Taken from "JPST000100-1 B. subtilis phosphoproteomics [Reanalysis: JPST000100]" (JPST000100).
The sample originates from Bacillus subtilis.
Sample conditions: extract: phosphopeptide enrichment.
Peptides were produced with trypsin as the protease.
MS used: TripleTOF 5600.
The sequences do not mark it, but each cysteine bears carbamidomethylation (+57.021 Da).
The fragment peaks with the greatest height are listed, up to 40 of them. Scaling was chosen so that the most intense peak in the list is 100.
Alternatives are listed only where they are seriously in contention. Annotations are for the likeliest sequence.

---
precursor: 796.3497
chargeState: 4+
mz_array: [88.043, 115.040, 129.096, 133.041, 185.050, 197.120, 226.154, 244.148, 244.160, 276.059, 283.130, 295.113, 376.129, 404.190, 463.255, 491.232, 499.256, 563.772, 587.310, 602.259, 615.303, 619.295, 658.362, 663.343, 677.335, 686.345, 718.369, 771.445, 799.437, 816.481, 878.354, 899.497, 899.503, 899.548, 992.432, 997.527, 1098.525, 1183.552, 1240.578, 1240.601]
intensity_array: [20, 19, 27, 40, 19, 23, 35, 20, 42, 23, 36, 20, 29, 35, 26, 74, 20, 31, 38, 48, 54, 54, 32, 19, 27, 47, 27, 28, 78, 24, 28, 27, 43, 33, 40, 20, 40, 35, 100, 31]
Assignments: 404.190 (y3) | 491.232 (y4) | 619.295 (y5) | 718.369 (y6) | 992.432 (y8) | 615.303 (b5) | 686.345 (b6) | 799.437 (b7) | 602.259 (y5-NH3) | 771.445 (a7) | 376.129 (int. QSC)
Best hit: SERLEALMDEGGLQDCGNSQNCVQSCPK, 0.90
Modifications: only the fixed ones | Calculated mass: 3181.3533 Da | Mass error: +5.2 ppm | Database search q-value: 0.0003 | Protein: succinate dehydrogenase (sdhB, A0A857HKX3) | Species: Bacillus subtilis